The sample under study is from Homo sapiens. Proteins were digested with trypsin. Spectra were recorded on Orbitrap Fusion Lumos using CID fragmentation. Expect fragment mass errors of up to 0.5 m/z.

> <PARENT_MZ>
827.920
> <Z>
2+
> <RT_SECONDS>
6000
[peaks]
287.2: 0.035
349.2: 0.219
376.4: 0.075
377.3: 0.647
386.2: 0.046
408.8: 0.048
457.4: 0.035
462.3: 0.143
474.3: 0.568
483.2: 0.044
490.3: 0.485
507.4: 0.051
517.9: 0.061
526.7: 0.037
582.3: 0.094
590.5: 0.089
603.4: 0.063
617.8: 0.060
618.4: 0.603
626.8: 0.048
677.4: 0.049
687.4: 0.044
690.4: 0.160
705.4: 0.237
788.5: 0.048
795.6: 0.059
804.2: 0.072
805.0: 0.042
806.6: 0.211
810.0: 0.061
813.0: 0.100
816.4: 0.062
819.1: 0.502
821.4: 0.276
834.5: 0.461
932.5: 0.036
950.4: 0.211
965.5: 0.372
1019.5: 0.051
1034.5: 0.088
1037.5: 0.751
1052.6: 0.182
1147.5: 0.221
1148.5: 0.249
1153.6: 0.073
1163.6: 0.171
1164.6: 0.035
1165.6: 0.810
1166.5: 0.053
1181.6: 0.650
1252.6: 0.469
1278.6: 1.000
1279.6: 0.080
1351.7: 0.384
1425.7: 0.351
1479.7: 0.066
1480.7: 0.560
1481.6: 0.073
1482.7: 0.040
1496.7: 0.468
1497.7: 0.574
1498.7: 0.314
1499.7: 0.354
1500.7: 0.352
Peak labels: y4+ (474.3); y5+ (603.4); y6+ (690.4); y7+ (821.4); y8+ (950.4); y9+ (1037.5); y10+ (1165.6); y11+ (1278.6); b1+ (377.3); b2+ (490.3); b3+ (618.4); b4+ (705.4); b5+ (834.5); b6+ (965.5); b7+ (1052.6); b8+ (1181.6); b9+ (1252.6); b10+ (1351.7); b11+ (1480.7); y2-NH3+ (287.2); y3-NH3+ (386.2); y4-NH3+ (457.4); y8-H2O+ (932.5); y9-H2O+ (1019.5); y10-H2O+ (1147.5); y10-NH3+ (1148.5); b4-H2O+ (687.4); b5-H2O+ (816.4); b7-H2O+ (1034.5); b8-H2O+ (1163.6); a1+ (349.2); a2+ (462.3); a3+ (590.5); a4+ (677.4); a8+ (1153.6); parent-H2O++ (819.1); y10+ iso1 (1166.5); y11+ iso1 (1279.6); b11+ iso1 (1481.6)
Proposed sequence: (+229.16)-FIQSEMSEAVER 99%
Matched intensity: 75% | Bonds covered: 11 of 11 | Protein: Protein PRRC2B (PRRC2B, Q5JSZ5)